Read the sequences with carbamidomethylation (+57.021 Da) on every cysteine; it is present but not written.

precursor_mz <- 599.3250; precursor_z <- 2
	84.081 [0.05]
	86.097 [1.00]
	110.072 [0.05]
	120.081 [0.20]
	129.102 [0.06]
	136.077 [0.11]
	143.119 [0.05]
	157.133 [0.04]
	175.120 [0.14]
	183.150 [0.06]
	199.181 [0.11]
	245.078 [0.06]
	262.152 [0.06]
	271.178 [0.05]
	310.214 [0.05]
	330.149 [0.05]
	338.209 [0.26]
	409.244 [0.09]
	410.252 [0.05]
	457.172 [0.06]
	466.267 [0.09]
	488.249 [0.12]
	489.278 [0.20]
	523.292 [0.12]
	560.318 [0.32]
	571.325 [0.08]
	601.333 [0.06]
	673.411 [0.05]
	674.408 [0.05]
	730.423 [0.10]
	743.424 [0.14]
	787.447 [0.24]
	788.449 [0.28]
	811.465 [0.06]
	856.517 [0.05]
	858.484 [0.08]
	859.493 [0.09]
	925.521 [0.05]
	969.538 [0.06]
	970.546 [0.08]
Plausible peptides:
  (+27.99)-MIGGPILPSER - 0.75
Assigned peaks:
86.10 imm L/I
175.12 y1
330.15 b3
488.25 y4
601.33 y5
811.47 y7
925.52 y9

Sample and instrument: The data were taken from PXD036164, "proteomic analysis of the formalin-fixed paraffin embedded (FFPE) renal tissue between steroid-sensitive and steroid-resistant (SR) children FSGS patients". The material is from Homo sapiens. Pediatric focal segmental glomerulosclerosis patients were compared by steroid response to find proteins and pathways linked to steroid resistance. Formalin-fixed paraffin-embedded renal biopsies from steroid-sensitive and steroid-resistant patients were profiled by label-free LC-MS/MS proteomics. The sample: material: kidney biopsy, formalin-fixed paraffin-embedded; clinical group: focal segmental glomerulosclerosis (children). The sample was digested using trypsin. Mass spectrometer: Q Exactive HF. Fragmentation method: HCD.